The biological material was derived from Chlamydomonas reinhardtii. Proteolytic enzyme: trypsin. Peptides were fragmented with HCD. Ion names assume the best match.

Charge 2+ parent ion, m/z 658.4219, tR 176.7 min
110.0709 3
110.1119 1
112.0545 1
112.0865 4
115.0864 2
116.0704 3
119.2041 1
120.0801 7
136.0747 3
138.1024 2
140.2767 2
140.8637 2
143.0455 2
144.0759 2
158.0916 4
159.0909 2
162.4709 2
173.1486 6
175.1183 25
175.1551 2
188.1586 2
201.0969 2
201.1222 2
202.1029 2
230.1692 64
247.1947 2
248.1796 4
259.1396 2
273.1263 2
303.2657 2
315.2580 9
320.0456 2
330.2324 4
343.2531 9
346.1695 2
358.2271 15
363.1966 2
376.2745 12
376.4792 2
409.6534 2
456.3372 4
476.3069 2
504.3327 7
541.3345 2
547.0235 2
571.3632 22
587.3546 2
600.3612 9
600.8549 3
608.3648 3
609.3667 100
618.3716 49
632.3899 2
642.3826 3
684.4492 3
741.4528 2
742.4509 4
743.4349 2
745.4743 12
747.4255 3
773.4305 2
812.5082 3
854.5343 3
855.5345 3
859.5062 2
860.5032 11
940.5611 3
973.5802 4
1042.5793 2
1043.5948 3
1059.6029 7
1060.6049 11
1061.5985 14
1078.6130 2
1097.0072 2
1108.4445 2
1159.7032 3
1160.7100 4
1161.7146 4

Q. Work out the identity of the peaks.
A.
  376.2745 y1 +K(tmt)
  504.3327 y2 +Q
  632.3899 y3 +Q
  745.4743 y4 +I
  860.5032 y5 +D
  973.5802 y6 +L
  343.2531 b1 +(tmt)-L
  456.3372 b2 +L
  571.3632 b3 +D
  684.4492 b4 +I
  812.5082 b5 +Q
  940.5611 b6 +Q
  315.2580 a1
  230.1692 intact tag

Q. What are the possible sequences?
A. (tmt)-LLDIQQK(tmt)
Certainty: 99%
Alternative assignments: n/a

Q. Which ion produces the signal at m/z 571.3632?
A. The ion b3 gives the peak at m/z 571.3632; it corresponds to the first 3 residues (LLD), charge 1+.